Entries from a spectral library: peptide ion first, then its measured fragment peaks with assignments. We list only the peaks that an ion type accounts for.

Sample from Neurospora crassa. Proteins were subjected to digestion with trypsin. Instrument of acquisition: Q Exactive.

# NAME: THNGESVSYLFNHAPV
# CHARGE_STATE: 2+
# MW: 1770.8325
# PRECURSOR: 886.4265
- 110.07 (100) immonium H
- 120.08 (16) immonium F
- 136.08 (12) immonium Y
- 215.14 (45) y_2
- 239.11 (87) b_2
- 286.18 (4) y_3
- 323.15 (9) int(NHA)
- 353.16 (11) b_3
- 539.22 (7) b_5
- 608.25 (3) b_6-H2O
- 626.24 (5) b_6
- 812.35 (7) b_8
- 957.42 (8) b_9-H2O
- 975.43 (8) b_9
- 1088.51 (8) b_10
- 1349.60 (13) b_12
Posterior probability: 99%

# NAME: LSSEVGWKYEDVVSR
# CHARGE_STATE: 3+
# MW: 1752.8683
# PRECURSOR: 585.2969
- 102.06 (10) immonium E
- 129.10 (82) int(VG-CO)
- 136.08 (13) immonium Y
- 157.10 (3) int(VG)
- 158.09 (3) y_1-NH3
- 159.09 (36) immonium W
- 173.13 (47) a_2
- 175.12 (18) y_1
- 183.11 (18) b_2-H2O
- 189.09 (15) int(SE-CO)
- 201.12 (26) b_2
- 216.11 (10) int(GW-CO)
- 217.08 (24) int(SE)
- 244.11 (12) int(GW)
- 245.13 (3) y_2-NH3
- 262.15 (15) y_2
- 270.15 (9) b_3-H2O
- 286.10 (18) int(SSE-H2O)
- 304.11 (10) int(SSE)
- 315.18 (4) int(WK)
- 316.15 (3) int(SEV)
- 361.22 (12) y_3
- 460.29 (41) y_4
- 498.26 (19) y_8^2
- 575.32 (31) y_5
- 619.81 (8) y_10^2
- 669.34 (10) y_11^2
- 704.36 (32) y_6
- 777.38 (3) y_13^2
- 867.42 (100) y_7
- 995.52 (42) y_8
- 1238.62 (24) y_10
Posterior probability: 99%

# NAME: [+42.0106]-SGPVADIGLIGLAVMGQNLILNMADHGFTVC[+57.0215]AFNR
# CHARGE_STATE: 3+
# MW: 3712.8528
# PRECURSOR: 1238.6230
- 155.08 (7) int(GP)
- 169.13 (22) int(PV-CO)
- 171.11 (7) int(VA)
- 175.12 (9) y_1
- 197.13 (6) int(PV)
- 242.15 (11) int(GLA)
- 254.15 (11) int(GPV)
- 268.17 (5) int(PVA)
- 284.12 (26) b_3
- 284.20 (7) int(IGL)
- 286.14 (4) int(VAD)
- 289.16 (4) y_2
- 300.13 (2) int(GQN)
- 341.22 (15) int(NLI)
- 355.20 (36) a_4
- 365.18 (21) b_4-H2O
- 383.19 (100) b_4
- 413.21 (5) int(GQNL)
- 454.23 (47) b_5
- 507.27 (7) y_4
- 551.25 (37) b_6-H2O
- 553.30 (8) int(PVADIG)
- 569.26 (34) b_6
- 664.33 (6) b_7-H2O
- 667.30 (15) y_5
- 682.34 (25) b_7
- 721.35 (8) b_8-H2O
- 739.36 (56) b_8
- 766.36 (6) y_6
- 852.45 (16) b_9
- 867.42 (15) y_7
- 965.53 (5) b_10
- 1014.48 (5) y_8
- 1022.55 (7) b_11
- 1071.51 (22) y_9
- 1139.54 (6) y_20^2
- 1205.06 (5) y_21^2
- 1208.56 (25) y_10
- 1323.60 (7) y_11
- 1375.18 (8) y_25^2
- 1394.63 (9) y_12
- 1525.66 (4) y_13
- 1639.71 (9) y_14
- 1752.81 (12) y_15
Posterior probability: 99%

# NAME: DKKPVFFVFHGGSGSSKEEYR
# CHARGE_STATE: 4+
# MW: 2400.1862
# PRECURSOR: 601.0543
- 101.11 (17) immonium K
- 110.07 (100) immonium H
- 120.08 (72) immonium F
- 136.08 (14) immonium Y
- 175.12 (34) y_1
- 226.12 (69) b_2-H2O
- 244.13 (27) b_2
- 338.18 (77) y_2
- 344.20 (29) int(PVF)
- 394.21 (24) int(VFF)
- 431.87 (19) y_12^3
- 467.22 (24) y_3
- 491.27 (17) int(PVFF)
- 578.77 (43) y_11^2
- 596.27 (51) y_4
- 647.30 (79) y_12^2
- 720.83 (26) y_13^2
- 724.36 (16) y_5
- 770.36 (16) y_14^2
- 811.40 (16) y_6
- 843.90 (20) y_15^2
- 917.43 (36) y_16^2
- 955.45 (14) y_8
- 966.96 (14) y_17^2
- 1099.50 (31) y_10
- 1156.53 (97) y_11
- 1293.59 (18) y_12
Posterior probability: 98%

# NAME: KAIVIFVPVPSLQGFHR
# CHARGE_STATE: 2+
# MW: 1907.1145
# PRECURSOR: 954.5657
- 110.07 (5) immonium H
- 120.08 (7) immonium F
- 175.12 (10) y_1
- 182.13 (5) b_2-H2O
- 183.11 (4) b_2-NH3
- 185.13 (7) int(AI)
- 185.16 (6) int(IV-CO)
- 200.14 (14) b_2
- 213.16 (14) int(IV)
- 261.16 (5) int(IF)
- 284.20 (11) int(AIV)
- 285.23 (5) a_3
- 295.21 (15) b_3-H2O
- 313.22 (20) b_3
- 326.24 (6) int(IVI)
- 360.23 (9) int(VIF)
- 384.30 (11) a_4
- 394.28 (5) b_4-H2O
- 412.29 (25) b_4
- 459.30 (5) int(VIFV)
- 473.31 (4) int(IVIF)
- 497.38 (10) a_5
- 525.38 (13) b_5
- 644.45 (5) a_6
- 672.45 (14) b_6
- 743.52 (4) a_7
- 771.51 (8) b_7
- 924.47 (5) y_8-NH3
- 941.49 (14) y_8
- 1120.60 (9) y_10-NH3
- 1137.62 (100) y_10
- 1236.69 (16) y_11
- 1383.75 (23) y_12
- 1496.84 (10) y_13
Posterior probability: 99%